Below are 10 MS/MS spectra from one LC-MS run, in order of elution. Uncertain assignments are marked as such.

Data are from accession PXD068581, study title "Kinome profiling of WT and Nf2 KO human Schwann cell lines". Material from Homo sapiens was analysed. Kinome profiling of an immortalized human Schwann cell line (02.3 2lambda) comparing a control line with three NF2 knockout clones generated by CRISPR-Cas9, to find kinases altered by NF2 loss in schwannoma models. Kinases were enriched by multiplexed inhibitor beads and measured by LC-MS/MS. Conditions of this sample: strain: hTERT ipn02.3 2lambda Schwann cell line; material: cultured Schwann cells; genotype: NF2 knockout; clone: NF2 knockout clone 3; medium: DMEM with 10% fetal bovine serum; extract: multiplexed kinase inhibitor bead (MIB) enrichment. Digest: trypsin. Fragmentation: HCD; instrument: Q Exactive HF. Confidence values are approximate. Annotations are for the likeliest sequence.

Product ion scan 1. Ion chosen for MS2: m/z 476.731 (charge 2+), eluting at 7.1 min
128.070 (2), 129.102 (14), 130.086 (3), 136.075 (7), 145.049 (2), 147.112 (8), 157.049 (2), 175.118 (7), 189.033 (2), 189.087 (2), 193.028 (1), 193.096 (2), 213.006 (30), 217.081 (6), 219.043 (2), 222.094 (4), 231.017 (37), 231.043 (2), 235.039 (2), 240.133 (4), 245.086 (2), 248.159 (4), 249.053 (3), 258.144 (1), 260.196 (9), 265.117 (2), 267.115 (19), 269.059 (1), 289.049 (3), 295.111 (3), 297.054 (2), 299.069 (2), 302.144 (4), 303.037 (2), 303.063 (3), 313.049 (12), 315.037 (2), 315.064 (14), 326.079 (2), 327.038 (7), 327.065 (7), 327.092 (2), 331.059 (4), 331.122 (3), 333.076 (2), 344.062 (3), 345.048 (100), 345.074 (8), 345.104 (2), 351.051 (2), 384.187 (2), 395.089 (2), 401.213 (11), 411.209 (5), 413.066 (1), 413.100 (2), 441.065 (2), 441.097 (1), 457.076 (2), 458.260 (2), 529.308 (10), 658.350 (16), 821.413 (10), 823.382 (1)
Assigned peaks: [(175.12, "y(1) +R"), (401.21, "y(3) +PE"), (529.31, "y(4) +K"), (658.35, "y(5) +E"), (821.41, "y(6) +Y"), (411.21, "y(6)²⁺"), (295.11, "b(2) +MY"), (384.19, "y(3)-NH3"), (267.12, "a(2)"), (136.08, "Y immonium")]
Best match: MYEKPER
Reliability: 98%
Other possibilities: -

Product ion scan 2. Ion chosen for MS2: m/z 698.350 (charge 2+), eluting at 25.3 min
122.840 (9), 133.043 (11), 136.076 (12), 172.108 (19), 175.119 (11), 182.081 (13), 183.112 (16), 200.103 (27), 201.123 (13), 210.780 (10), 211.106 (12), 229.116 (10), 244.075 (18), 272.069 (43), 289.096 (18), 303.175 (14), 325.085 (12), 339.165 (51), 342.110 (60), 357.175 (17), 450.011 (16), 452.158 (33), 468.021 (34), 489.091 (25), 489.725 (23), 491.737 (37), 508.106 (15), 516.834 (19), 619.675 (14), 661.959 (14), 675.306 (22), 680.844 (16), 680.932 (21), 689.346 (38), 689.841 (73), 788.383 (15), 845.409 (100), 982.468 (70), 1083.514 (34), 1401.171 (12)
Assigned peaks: [(175.12, "y(1) +R"), (303.18, "y(2) +Q"), (675.31, "y(5) +NEE"), (788.38, "y(6) +L"), (845.41, "y(7) +G"), (982.47, "y(8) +H"), (491.74, "y(8)²⁺"), (1083.51, "y(9) +T"), (200.10, "b(2) +QA"), (172.11, "a(2)"), (689.35, "parent-H2O²⁺"), (689.84, "parent-NH3²⁺"), (339.17, "int. LNE-H2O"), (357.18, "int. LNE")]
Best match: QALTHGLNEEQR
Reliability: 99%
Other possibilities: -

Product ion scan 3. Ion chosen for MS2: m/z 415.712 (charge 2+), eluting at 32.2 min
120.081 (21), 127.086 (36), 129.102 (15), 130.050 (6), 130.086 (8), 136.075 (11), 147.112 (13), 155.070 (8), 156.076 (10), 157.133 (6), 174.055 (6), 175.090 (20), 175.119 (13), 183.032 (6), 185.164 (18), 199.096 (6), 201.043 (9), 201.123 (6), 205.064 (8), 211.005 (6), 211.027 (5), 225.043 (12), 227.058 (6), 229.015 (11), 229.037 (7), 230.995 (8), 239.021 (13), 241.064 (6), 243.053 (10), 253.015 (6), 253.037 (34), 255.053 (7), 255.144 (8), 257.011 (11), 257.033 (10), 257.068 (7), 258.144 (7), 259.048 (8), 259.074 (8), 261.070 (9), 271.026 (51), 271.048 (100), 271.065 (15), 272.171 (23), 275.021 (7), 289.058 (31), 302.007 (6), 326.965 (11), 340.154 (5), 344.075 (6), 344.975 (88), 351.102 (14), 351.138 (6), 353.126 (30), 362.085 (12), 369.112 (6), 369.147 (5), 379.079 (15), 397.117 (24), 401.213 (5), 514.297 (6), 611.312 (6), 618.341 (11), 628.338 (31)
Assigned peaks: [(175.12, "y(1) +R"), (272.17, "y(2) +P"), (401.21, "y(3) +E"), (514.30, "y(4) +L"), (628.34, "y(5) +N"), (255.14, "y(2)-NH3"), (611.31, "y(5)-NH3"), (175.09, "a(2)")]
Best match: AMNLEPR
Reliability: 90%
Other possibilities: -

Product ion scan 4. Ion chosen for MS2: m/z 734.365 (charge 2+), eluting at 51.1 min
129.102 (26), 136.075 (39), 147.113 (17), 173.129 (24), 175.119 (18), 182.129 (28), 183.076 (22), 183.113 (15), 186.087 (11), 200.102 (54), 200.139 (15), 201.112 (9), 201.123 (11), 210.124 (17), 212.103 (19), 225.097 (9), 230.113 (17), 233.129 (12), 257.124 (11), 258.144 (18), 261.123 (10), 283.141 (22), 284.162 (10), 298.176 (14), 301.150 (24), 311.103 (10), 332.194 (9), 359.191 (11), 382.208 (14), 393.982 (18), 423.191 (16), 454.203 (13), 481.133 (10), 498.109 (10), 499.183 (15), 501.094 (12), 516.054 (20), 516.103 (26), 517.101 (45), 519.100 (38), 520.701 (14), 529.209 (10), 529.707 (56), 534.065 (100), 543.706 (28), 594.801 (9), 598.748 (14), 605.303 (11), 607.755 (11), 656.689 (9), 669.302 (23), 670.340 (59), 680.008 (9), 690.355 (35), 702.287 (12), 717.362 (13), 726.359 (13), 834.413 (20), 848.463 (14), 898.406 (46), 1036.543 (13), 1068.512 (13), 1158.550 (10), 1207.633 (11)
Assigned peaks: [(230.11, "y(2) +PN"), (454.20, "y(4) +HS"), (702.29, "y(6) +TM(+15.99)"), (898.41, "y(8) +PV"), (1068.51, "y(10) +GL"), (200.10, "b(2) +AQ"), (301.15, "b(3) +T"), (212.10, "y(2)-H2O"), (834.41, "y(8)-CH4SO"), (183.08, "b(2)-NH3"), (283.14, "b(3)-H2O"), (382.21, "b(4)-H2O")]
Best match: AQTVGLPVTM(+15.99)HSPN
Reliability: 99%
Other possibilities: -

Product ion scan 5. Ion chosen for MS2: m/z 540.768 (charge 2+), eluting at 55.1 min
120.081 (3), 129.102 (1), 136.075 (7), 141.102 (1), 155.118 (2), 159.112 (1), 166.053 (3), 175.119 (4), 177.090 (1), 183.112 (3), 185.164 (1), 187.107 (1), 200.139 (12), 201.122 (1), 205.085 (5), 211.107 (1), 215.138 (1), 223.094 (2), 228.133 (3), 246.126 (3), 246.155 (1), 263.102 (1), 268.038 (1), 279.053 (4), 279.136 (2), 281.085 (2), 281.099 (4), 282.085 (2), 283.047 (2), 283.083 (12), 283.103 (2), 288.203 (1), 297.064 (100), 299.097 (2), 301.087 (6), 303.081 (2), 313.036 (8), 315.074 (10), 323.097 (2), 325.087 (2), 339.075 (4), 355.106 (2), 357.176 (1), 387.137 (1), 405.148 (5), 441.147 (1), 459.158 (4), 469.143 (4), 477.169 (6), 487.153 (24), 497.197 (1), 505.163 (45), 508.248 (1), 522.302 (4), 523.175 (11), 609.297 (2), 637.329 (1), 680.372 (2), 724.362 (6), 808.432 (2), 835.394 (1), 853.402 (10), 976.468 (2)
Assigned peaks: [(175.12, "y(1) +R"), (246.16, "y(2) +A"), (522.30, "y(4) +YL"), (637.33, "y(5) +D"), (724.36, "y(6) +S"), (853.40, "y(7) +E"), (228.13, "b(2) +NL"), (357.18, "b(3) +E"), (211.11, "b(2)-NH3"), (200.14, "a(2)"), (136.08, "Y immonium")]
Best match: NLESDYLAR
Reliability: 85%
Other possibilities: -

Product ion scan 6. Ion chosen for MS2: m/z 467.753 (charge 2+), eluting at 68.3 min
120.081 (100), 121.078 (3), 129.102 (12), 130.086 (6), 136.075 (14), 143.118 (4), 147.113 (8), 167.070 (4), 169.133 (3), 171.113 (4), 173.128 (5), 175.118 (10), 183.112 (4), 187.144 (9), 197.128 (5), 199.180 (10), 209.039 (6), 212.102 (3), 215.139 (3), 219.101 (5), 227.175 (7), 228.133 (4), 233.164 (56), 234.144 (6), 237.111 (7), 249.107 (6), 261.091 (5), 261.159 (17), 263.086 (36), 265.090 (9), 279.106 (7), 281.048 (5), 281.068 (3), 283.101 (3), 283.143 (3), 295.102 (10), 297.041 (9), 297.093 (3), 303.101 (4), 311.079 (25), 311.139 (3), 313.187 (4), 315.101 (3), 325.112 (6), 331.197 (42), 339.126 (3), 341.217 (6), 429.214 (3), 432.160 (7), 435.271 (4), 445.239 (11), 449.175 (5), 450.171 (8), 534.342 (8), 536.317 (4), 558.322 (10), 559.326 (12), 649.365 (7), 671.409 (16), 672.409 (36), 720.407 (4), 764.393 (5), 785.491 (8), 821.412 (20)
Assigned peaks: [(175.12, "y(1) +R"), (435.27, "y(3) +FL"), (534.34, "y(4) +V"), (649.37, "y(5) +D"), (764.39, "y(6) +D"), (821.41, "y(7) +G"), (171.11, "b(2) +LG"), (143.12, "a(2)"), (120.08, "F immonium")]
Best match: LGDDVFLR
Reliability: 90%
Other possibilities: -

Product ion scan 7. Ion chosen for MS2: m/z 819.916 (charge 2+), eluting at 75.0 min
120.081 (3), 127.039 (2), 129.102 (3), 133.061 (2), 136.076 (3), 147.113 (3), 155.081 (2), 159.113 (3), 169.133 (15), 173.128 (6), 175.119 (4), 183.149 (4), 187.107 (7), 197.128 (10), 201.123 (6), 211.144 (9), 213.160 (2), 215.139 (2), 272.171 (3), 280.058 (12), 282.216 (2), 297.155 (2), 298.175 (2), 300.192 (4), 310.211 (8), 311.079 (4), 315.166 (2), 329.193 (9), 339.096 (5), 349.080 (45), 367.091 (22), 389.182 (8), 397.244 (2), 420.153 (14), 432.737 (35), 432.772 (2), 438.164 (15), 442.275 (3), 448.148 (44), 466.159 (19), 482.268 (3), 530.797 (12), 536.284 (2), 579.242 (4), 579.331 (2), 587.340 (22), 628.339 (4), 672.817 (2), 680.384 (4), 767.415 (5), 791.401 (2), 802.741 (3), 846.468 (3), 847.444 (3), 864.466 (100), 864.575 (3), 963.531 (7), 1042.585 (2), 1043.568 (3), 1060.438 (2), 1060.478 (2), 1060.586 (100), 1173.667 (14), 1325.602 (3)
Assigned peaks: [(175.12, "y(1) +R"), (272.17, "y(2) +P"), (329.19, "y(3) +G"), (442.28, "y(4) +I"), (579.33, "y(5) +H"), (680.38, "y(6) +T"), (767.42, "y(7) +S"), (864.47, "y(8) +P"), (432.74, "y(8)²⁺"), (963.53, "y(9) +V"), (482.27, "y(9)²⁺"), (1060.59, "y(10) +P"), (530.80, "y(10)²⁺"), (1173.67, "y(11) +L"), (587.34, "y(11)²⁺"), (280.06, "b(2) +C(+47.98)Q"), (367.09, "b(3) +S"), (466.16, "b(4) +V"), (579.24, "b(5) +L"), (847.44, "y(8)-NH3"), (1042.59, "y(10)-H2O"), (1043.57, "y(10)-NH3"), (349.08, "b(3)-H2O"), (448.15, "b(4)-H2O"), (339.10, "a(3)"), (438.16, "a(4)"), (155.08, "int. GP"), (159.11, "int. SV-CO"), (169.13, "int. PV-CO"), (183.15, "int. LP-CO"), (187.11, "int. SV"), (197.13, "int. PV"), (211.14, "int. LP"), (213.16, "int. VL"), (297.16, "int. QSV-H2O"), (300.19, "int. SVL"), (310.21, "int. VLP"), (315.17, "int. QSV"), (397.24, "int. SVLP"), (536.28, "int. PSTHI")]
Best match: C(+47.98)QSVLPVPSTHIGPR
Reliability: 85%
Other possibilities: -

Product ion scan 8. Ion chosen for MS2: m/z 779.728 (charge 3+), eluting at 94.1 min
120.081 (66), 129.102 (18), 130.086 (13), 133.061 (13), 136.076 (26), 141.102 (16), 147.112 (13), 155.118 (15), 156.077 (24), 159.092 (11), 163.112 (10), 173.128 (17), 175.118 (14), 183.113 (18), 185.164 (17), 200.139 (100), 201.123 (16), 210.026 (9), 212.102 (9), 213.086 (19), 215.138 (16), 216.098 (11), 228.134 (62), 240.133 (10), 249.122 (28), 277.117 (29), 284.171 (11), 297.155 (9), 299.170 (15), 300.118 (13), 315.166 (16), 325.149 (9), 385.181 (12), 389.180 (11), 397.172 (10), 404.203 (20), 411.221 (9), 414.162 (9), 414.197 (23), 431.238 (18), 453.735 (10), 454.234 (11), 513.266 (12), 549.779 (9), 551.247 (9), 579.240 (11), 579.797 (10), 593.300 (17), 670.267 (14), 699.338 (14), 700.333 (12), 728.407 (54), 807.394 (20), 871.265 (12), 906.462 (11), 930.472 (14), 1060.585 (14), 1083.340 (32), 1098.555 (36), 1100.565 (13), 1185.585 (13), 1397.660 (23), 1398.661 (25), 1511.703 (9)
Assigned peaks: [(147.11, "y(1) +K"), (284.17, "y(2) +H"), (431.24, "y(3) +F"), (728.41, "y(6) +PTV"), (930.47, "y(8) +SD"), (1098.56, "y(10) +PA"), (549.78, "y(10)²⁺"), (1185.59, "y(11) +S"), (593.30, "y(11)²⁺"), (1397.66, "y(13) +PD"), (699.34, "y(13)²⁺"), (1511.70, "y(14) +N"), (228.13, "b(2) +NL"), (299.17, "b(3) +A"), (414.20, "b(4) +D"), (513.27, "b(5) +V"), (129.10, "y(1)-H2O"), (130.09, "y(1)-NH3"), (397.17, "b(4)-NH3"), (200.14, "a(2)"), (173.13, "int. TV-CO"), (183.11, "int. TV-H2O"), (201.12, "int. TV"), (212.10, "int. NP"), (213.09, "int. PD"), (215.14, "int. LT"), (297.16, "int. TVN-H2O"), (300.12, "int. PDS"), (315.17, "int. TVN"), (414.16, "int. NPDS"), (120.08, "F immonium"), (1398.66, "y(13)+i")]
Best match: NLADVLTVNPDSPASDPTVFHK
Reliability: 99%
Other possibilities: -

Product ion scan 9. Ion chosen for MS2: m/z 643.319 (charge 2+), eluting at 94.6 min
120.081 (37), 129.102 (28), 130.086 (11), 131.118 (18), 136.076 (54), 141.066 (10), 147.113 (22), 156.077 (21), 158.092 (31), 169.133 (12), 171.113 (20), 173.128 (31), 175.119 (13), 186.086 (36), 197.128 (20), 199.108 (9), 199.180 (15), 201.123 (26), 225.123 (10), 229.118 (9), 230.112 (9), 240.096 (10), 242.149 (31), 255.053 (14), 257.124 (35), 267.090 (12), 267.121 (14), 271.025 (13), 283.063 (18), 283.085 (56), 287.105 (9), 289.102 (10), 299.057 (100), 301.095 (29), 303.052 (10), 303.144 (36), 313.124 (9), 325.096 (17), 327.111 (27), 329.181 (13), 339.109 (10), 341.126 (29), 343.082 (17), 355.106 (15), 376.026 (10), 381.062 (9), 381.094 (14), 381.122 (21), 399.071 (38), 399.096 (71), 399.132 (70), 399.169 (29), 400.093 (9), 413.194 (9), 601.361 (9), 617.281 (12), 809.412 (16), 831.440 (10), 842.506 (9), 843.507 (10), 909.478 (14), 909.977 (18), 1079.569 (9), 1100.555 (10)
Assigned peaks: [(303.14, "y(2) +HF"), (617.28, "y(4) +WQ"), (1100.56, "y(9)"), (186.09, "b(2) +NA"), (257.12, "b(3) +A"), (413.19, "y(3)-H2O"), (240.10, "b(3)-NH3"), (158.09, "a(2)"), (120.08, "F immonium")]
Best match: NAAAVELWQHF
Reliability: 50%
Other possibilities: -

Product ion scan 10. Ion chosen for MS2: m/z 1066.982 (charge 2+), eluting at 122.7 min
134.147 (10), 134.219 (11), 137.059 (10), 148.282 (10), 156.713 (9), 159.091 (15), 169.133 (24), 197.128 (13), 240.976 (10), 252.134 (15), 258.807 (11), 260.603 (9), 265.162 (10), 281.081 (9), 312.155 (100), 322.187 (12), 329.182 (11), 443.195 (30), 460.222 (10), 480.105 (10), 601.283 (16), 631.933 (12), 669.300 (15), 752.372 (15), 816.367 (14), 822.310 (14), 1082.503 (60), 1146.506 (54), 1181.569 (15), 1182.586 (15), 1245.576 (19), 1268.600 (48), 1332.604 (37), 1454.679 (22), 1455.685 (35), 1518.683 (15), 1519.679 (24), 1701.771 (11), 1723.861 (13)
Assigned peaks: [(322.19, "y(2) +FR"), (669.30, "y(5) +AEM(+15.99)"), (816.37, "y(6) +F"), (1146.51, "y(9) +GC(+57.02)I"), (1245.58, "y(10) +V"), (1332.60, "y(11) +S"), (1518.68, "y(12) +W"), (752.37, "y(6)-CH4SO"), (1082.50, "y(9)-CH4SO"), (1181.57, "y(10)-CH4SO"), (1268.60, "y(11)-CH4SO"), (1454.68, "y(12)-CH4SO"), (252.13, "b(3)-H2O"), (312.16, "int. PVD"), (443.20, "int. PVDM"), (159.09, "W immonium"), (1455.69, "y(12)-CH4SO+i"), (1519.68, "y(12)+i")]
Best match: ATPVDMWSVGC(+57.02)IFAEM(+15.99)FR
Reliability: 90%
Other possibilities: -